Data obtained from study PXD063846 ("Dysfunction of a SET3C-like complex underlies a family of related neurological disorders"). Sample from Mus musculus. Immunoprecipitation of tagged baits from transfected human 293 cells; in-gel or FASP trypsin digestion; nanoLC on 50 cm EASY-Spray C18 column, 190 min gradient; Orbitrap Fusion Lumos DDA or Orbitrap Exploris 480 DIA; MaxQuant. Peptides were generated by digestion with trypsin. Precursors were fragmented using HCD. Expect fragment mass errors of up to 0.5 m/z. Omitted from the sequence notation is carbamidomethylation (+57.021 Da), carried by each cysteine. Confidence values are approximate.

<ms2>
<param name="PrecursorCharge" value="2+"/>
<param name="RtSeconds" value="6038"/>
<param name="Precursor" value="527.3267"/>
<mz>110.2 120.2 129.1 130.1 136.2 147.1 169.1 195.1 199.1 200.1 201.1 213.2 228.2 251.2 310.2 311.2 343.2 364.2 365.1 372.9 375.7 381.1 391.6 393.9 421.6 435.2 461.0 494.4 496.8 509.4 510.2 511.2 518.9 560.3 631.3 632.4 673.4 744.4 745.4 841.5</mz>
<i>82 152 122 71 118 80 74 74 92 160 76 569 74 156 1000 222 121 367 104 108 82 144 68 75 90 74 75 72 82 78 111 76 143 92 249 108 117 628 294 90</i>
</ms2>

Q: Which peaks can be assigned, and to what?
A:
y2 +PP	213.2
y3 +P	310.2
y4 +A	381.1
y5 +I	494.4
b2 +LH	251.2
b3 +I	364.2
b5 +PV	560.3
b6 +I	673.4
b7 +A	744.4
b7++	372.9
b8 +P	841.5
y2-H2O	195.1
Imm-H	110.2
b3 isotope	365.1
b7 isotope	745.4

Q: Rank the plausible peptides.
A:
1. LHIPVIAPPP - confident

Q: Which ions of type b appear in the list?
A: b2, b3, b5, b6, b7 and b8.

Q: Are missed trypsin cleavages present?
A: Missed cleavages: none.